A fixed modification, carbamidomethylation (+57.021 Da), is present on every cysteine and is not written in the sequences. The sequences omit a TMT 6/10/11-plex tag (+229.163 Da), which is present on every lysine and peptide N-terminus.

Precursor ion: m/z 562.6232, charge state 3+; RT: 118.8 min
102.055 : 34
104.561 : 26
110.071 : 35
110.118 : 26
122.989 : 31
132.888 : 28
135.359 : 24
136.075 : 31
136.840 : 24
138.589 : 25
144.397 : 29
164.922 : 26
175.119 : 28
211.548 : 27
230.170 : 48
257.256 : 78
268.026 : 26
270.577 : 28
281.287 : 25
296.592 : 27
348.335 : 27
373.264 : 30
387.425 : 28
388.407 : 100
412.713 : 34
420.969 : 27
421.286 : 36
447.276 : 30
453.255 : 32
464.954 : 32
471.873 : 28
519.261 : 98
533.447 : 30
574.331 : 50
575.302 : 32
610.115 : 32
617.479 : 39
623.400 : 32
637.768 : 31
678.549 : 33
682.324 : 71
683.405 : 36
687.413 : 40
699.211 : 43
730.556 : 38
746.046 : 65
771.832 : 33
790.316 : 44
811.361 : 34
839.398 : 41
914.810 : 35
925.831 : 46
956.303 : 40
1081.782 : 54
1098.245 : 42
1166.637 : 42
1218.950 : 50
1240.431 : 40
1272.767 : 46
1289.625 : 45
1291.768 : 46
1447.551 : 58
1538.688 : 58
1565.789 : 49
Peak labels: 175.119 = y1; 138.589 = y2++; 574.331 = y5; 687.413 = y6; 519.261 = b3; 682.324 = b4; 811.361 = b5; 575.302 = y10-H2O++; 102.055 = imm(E); 136.075 = imm(Y); 230.170 = whole tag
Suggested sequence: SSDYESTIGQLTR
Conf.: very high, 99%
Elemental formula: C68[13C]4H117N18[15N]O27; Error: +0.4 ppm; Intensity explained: 20%; Bonds covered: 7 of 12; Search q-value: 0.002; Organism: Mytilus galloprovincialis

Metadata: The sample under study is from Mytilus galloprovincialis. Experimental condition: run type: fraction series; material: gills; mixed conditions: control, solvent control (acetone) and TDCPP 10 µg/L at 7 and 28 days; extract: high pH reversed-phase peptide fraction; fraction: fraction 3. Digestion was done with trypsin. The instrument in this experiment was LTQ Orbitrap Elite.